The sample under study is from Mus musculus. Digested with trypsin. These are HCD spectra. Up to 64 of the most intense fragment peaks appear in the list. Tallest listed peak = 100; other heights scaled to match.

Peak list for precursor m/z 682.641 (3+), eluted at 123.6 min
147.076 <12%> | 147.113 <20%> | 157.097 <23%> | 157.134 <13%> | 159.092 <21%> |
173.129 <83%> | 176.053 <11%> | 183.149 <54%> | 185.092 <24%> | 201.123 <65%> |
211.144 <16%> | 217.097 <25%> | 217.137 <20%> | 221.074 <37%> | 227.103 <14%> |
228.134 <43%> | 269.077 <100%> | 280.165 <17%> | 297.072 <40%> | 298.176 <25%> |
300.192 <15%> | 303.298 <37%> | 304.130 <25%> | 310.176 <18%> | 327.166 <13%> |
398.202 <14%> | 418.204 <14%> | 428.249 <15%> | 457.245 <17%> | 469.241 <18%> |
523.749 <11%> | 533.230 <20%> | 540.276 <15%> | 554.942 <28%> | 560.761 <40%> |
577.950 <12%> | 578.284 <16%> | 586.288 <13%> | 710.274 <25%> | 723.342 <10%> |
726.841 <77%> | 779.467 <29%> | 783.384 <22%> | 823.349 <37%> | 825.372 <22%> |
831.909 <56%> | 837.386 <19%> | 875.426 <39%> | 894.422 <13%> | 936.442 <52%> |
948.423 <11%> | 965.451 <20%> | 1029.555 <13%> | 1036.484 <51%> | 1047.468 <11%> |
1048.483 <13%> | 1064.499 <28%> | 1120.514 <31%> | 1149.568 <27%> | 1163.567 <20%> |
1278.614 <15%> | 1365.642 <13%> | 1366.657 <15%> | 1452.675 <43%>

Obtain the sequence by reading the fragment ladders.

The uncharged mass of the precursor at m/z 682.641 (3+) is 2044.901 Da.

Starting from water plus a proton (19.018), the y series reads from the C-terminus:
y1 147.113: +128.095 = K
y2 310.176: +163.063 = Y
y3 457.245: +147.069 = F
y4 586.288: +129.043 = E
y5 723.342: +137.054 = H
y6 837.386: +114.044 = N
y7 965.451: +128.065 = Q
y8 1036.484: +71.033 = A
y9 1149.568: +113.084 = L/I
y10 1278.614: +129.046 = E
y11 1365.642: +87.028 = S
y12 1452.675: +87.033 = S
Last y ion to MH+: 593.23 = an unassigned stretch

So far the sequence reads [593.23 Da]SSELAQNHEFYK, with masses in place of the unread parts. Each L may be isoleucine.

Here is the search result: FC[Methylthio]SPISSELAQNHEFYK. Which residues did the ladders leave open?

593.23: FC[Methylthio]SPI, 593.234 by calculation
Its calculated mass is 2044.902 Da, and the precursor gives 2044.901.

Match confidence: 0.99
Ions assigned: 147.076 (y2-NH3++), 147.113 (y1), 269.077 (a2), 280.165 (int SPI-H2O), 297.072 (b2), 298.176 (int SPI), 310.176 (y2), 457.245 (y3), 554.942 (y14+++), 586.288 (y4), 723.342 (y5), 726.841 (y12++), 783.384 (y13++), 831.909 (y14++), 837.386 (y6), 875.426 (y15++), 948.423 (y7-NH3), 965.451 (y7), 1036.484 (y8), 1149.568 (y9), 1278.614 (y10), 1365.642 (y11), 1366.657 (y11 M+1), 1452.675 (y12)